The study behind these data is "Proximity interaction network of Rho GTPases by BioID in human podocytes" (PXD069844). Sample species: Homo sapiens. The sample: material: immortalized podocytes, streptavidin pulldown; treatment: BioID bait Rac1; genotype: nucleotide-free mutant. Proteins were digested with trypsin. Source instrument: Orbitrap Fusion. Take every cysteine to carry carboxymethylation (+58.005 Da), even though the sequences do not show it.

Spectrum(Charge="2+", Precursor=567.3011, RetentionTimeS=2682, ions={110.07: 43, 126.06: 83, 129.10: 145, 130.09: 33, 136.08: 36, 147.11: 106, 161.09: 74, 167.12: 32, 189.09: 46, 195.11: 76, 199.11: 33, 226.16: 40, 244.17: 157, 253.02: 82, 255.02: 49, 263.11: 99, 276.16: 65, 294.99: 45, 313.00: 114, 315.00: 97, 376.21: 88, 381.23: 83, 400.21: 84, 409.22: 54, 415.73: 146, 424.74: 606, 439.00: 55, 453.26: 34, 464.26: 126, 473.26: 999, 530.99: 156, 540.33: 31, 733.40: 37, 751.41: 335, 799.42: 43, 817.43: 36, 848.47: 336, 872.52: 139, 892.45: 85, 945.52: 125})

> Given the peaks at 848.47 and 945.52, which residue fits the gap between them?
The gap comes to 97.05. The residue that fits is proline (P), residue mass 97.05.

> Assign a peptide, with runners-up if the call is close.
1) TSPPPTTAPHK - 0.95

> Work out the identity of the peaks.
110.07 is immonium H, 129.10 is y1-H2O, 130.09 is y1-NH3, 147.11 is y1, 161.09 is a2, 167.12 is internal PP-CO, 189.09 is b2, 195.11 is internal PP, 199.11 is internal PT, 376.21 is y7 2+, 381.23 is y3, 415.73 is y8-H2O 2+, 424.74 is y8 2+, 464.26 is y9-H2O 2+, 473.26 is y9 2+, 733.40 is y7-H2O, 751.41 is y7, 848.47 is y8, 945.52 is y9

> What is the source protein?
Alpha-adducin (ADD1, P35611), residues 11 to 21.

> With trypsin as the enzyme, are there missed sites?
There are none.

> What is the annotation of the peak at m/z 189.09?
Peak m/z 189.09 -> b2: the first 2 residues (TS), charge 1+.

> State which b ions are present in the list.
b2.